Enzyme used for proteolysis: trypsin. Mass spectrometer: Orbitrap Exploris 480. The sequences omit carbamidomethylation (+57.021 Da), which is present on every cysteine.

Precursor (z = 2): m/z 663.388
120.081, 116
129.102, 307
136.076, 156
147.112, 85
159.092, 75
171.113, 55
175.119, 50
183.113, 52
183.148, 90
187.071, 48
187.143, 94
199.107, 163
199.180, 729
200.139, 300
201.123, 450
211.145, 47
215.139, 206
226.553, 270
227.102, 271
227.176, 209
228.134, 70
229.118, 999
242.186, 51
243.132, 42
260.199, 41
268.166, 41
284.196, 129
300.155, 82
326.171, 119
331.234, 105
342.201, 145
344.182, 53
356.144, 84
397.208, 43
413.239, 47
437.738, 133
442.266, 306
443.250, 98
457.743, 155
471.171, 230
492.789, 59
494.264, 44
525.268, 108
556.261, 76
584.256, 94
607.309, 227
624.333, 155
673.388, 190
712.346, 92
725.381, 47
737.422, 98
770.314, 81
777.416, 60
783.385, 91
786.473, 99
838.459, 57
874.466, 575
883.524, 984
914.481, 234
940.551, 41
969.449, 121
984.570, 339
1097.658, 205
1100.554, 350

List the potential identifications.
VEITPLGEQVIK
Certainty: firm

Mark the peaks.
229.118 b2
883.524 y8
201.123 a2
984.570 y9
129.102 y1-H2O
442.266 y8++
1097.658 y10
673.388 y6
624.333 internal PLGEQV
342.201 b3
326.171 internal EIT-H2O
525.268 internal PLGEQ
786.473 y7
443.250 b4
147.112 y1
300.155 internal LGE
492.789 y9++
344.182 internal EIT
242.186 y2-H2O
397.208 internal PLGE
268.166 internal PLG
260.199 y2

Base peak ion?
m/z 229.118 represents b2, namely the first 2 residues (VE), charge 1+.